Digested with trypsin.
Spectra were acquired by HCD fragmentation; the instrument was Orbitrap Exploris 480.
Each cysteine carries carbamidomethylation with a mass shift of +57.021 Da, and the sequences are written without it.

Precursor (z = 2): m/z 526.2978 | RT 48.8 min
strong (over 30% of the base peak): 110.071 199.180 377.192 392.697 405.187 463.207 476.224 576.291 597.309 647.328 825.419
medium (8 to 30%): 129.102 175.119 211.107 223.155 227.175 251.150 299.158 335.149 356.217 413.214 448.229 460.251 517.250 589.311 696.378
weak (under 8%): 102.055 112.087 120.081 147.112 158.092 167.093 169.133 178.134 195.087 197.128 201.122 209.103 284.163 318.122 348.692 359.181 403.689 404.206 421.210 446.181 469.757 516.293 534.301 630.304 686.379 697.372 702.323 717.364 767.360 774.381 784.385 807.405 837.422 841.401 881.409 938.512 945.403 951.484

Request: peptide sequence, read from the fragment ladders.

The precursor appears at m/z 526.2978 with charge 2+; its neutral mass is 1050.581 Da.

Beginning at water plus a proton (19.018), read the y ions from the C-terminus:
y1 175.119: +156.101 = R
y 460.251: +285.132 = a mass that would fit E + R, or V + W
y 597.309: +137.058 = H
y 696.378: +99.069 = V
y 825.419: +129.041 = E
y 938.512: +113.093 = L/I
Subtracting the last y ion from MH+: 113.08 = L/I

b series, read from the N-terminus, starting from a proton (1.007):
b2 227.175: +226.168 = possibly L/I + L/I
b3 356.217: +129.042 = E

These steps get as far as LLEVH{285.132}R, leaving the gaps open. Each L may be isoleucine.

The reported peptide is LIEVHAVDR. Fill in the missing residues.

The gap of 285.132 is AVD, calculated 285.132.
Total: 1050.582 Da calculated, 1050.581 Da from the precursor.

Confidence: 99%
Matched peaks:
175.119  y1
460.251  y4
597.309  y5
299.158  y5++
696.378  y6
348.692  y6++
825.419  y7
413.214  y7++
938.512  y8
469.757  y8++
227.175  b2
356.217  b3
158.092  y1-NH3
807.405  y7-H2O
404.206  y7-H2O++
199.180  a2
102.055  immonium E
110.071  immonium H
112.087  immonium R-NH3